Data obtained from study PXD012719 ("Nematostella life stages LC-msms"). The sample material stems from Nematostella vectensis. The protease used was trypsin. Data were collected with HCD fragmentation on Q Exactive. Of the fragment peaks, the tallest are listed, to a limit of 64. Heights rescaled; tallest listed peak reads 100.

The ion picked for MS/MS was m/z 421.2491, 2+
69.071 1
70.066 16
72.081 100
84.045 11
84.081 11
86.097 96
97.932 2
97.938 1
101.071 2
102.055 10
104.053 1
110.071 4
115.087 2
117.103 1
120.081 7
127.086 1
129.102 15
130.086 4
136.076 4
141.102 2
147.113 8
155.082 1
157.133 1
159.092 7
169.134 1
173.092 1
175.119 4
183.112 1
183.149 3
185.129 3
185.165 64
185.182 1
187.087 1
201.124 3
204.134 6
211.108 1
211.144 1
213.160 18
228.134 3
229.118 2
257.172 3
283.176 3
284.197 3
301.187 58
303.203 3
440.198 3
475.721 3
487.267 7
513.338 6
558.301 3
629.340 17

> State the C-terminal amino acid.
K, that is, lysine.

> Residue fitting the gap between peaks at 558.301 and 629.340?
The match is alanine (A): gap 71.039, residue mass 71.037.

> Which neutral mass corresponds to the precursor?
From (m/z − 1.00728) × 2 we get 840.484 Da.

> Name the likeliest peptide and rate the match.
VIAAWPGK [99%]

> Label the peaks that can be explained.
* 70.07 = imm P
* 72.08 = imm V
* 84.08 = imm K-NH3
* 86.10 = imm L/I
* 127.09 = int. PG-CO
* 129.10 = y1-H2O+
* 130.09 = y1-NH3+
* 147.11 = y1+
* 155.08 = int. PG
* 157.13 = int. IA-CO
* 159.09 = imm W
* 185.13 = int. IA
* 185.17 = a2+
* 204.13 = y2+
* 213.16 = b2+
* 283.18 = y3-H2O+
* 284.20 = b3+
* 301.19 = y3+
* 487.27 = y4+
* 558.30 = y5+
* 629.34 = y6+